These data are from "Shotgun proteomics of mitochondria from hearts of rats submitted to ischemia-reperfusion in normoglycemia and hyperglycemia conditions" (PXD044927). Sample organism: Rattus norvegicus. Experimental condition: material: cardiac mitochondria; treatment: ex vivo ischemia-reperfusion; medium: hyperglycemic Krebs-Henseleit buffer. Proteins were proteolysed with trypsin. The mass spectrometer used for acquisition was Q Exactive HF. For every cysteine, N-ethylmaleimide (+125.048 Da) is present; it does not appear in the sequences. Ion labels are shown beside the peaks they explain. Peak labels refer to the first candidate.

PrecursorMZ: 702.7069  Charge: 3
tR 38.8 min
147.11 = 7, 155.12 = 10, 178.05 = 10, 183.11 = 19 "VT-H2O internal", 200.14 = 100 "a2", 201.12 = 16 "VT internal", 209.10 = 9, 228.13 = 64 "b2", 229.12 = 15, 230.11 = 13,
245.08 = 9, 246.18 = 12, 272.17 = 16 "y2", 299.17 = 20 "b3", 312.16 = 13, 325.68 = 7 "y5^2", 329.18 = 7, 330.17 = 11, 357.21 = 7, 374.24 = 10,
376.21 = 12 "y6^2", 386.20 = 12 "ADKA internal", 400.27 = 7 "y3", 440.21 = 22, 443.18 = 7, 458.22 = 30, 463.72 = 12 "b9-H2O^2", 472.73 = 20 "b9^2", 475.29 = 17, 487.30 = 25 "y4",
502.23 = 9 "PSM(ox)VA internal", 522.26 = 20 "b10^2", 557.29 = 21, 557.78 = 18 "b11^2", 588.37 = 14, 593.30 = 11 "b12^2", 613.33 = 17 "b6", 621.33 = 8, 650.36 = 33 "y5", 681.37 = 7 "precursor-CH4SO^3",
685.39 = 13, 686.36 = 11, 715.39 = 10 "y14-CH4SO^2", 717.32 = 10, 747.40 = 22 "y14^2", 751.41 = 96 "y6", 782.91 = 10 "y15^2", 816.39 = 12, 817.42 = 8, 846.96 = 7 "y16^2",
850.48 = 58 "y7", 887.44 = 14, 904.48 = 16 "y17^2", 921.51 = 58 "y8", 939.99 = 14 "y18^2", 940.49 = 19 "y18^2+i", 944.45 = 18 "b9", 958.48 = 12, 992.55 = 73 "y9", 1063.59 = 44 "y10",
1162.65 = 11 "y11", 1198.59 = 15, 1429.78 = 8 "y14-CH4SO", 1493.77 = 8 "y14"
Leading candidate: NLADKAPSM(ox)VAAAVTYSKPR - 99%
PTMs: oxidation on M9
Formula: C91H152N26O29S
Precursor error: +2.3 ppm
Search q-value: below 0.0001
Organism: Rattus norvegicus
Precursor neutral mass: 2105.099 Da